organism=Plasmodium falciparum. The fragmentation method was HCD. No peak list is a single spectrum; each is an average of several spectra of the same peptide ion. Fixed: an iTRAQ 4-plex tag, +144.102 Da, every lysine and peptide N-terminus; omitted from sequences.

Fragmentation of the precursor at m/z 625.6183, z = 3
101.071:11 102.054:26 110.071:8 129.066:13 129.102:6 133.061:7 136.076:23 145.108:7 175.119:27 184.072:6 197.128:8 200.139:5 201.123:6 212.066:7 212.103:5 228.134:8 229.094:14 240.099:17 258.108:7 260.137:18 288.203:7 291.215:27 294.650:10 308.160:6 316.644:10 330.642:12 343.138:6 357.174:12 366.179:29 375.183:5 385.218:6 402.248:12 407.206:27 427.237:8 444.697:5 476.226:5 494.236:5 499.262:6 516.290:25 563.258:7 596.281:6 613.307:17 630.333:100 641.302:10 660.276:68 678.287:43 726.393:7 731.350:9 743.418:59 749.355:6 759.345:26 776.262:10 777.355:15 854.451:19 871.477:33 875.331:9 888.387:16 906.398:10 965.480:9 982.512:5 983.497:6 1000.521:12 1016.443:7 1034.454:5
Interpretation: DFSS(+79.97)DVEQINNNIR (85%); or DFS(+79.97)SDVEQINNNIR (10%)
Positional isomers that this scan does not fully resolve.
Bond coverage: 12 of 13
Peak identities (best match):
101.071 → Imm-Q
102.054 → Imm-E
145.108 → whole tag
175.119 → y_1
200.139 → internal IN-CO
228.134 → internal IN
229.094 → internal NN
240.099 → internal EQ-H2O
258.108 → internal EQ
260.137 → b_1
288.203 → y_2
343.138 → internal NNN
357.174 → internal VEQ
385.218 → y_3-NH3
402.248 → y_3
407.206 → b_2
476.226 → b_3-H2O
494.236 → b_3
499.262 → y_4-NH3
516.290 → y_4
563.258 → b_4-H3PO4
613.307 → y_5-NH3
630.333 → y_5
678.287 → b_5-H3PO4
726.393 → y_6-NH3
743.418 → y_6
776.262 → b_5
777.355 → b_6-H3PO4
854.451 → y_7-NH3
871.477 → y_7
875.331 → b_6
906.398 → b_7-H3PO4
982.512 → y_8-H2O
983.497 → y_8-NH3
1000.521 → y_8
1034.454 → b_8-H3PO4